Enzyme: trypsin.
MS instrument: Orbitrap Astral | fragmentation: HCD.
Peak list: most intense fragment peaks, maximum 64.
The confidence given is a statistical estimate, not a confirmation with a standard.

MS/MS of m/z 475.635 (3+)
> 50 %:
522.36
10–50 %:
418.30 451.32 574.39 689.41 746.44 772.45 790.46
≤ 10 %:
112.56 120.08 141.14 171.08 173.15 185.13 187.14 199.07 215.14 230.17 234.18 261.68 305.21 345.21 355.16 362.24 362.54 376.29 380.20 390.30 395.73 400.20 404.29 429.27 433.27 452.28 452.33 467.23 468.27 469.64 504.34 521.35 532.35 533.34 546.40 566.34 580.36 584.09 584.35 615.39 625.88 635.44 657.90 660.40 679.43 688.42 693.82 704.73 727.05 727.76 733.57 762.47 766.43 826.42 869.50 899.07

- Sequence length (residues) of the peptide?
  The peptide has 8 residues.

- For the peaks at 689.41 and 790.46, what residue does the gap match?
  For a gap of 101.05, the match is threonine (T), with residue mass 101.05.

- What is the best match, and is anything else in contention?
    (tmtpro)-LGVDTIAK(tmtpro) (confidence 0.99)

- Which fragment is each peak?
  y(2) 522.36, b(4) 689.41, y(1) 451.32, b(5) 790.46, b(3) 574.39, b(5)-H2O 772.45, b(1) 418.30, intact tag 305.21, a(5) 762.47, a(1) 390.30, a(3) 546.40, internal-TI-CO 187.14, y(3) 635.44, internal-TI 215.14, internal-IA 185.13, y(2)^2+ 261.68, y(2)-H2O 504.34